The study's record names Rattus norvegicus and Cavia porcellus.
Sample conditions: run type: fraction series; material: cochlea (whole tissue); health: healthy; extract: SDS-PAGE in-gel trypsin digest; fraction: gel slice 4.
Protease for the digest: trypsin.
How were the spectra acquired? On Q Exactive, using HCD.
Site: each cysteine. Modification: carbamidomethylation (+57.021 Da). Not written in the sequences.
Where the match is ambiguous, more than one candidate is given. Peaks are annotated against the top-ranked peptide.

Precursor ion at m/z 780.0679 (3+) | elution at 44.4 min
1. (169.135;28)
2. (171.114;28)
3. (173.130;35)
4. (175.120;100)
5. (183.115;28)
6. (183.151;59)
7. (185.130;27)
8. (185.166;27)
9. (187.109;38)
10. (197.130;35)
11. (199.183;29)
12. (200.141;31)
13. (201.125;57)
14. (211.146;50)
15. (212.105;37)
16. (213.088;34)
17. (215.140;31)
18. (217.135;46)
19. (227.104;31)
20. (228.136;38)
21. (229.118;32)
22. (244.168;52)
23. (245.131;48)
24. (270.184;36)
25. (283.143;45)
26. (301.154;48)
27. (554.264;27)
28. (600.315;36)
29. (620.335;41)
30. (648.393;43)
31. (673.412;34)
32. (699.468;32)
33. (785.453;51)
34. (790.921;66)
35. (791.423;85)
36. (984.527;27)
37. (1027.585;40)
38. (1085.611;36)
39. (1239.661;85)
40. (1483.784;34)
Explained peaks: 175.12 [y1+ +R] | 648.39 [y6+] | 785.45 [y7+ +H] | 1027.59 [y9+ +EI] | 1239.66 [y11+ +PD] | 620.34 [y11++] | 1483.78 [y13+ +PF] | 790.92 [y14++ +P] | 301.15 [b3+ +NSV] | 283.14 [b3-H2O+] | 554.26 [PPFPD internal] | 791.42 [y14++ M+1]
Peptide call: NSVFFYPPFPDEIHGVFAVR (0.90)
Modifications: none
Formula: C114H156N26O28
Theoretical neutral mass: 2337.1582 Da
Precursor mass error: +10.1 ppm
Intensity explained: 39%
Bond coverage: 8 of 19
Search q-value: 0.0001
Organism: Rattus norvegicus
Order taken from the database: N1-V3, F4-Y6, P8-F9, P10-D11, E12-I13, G15-V19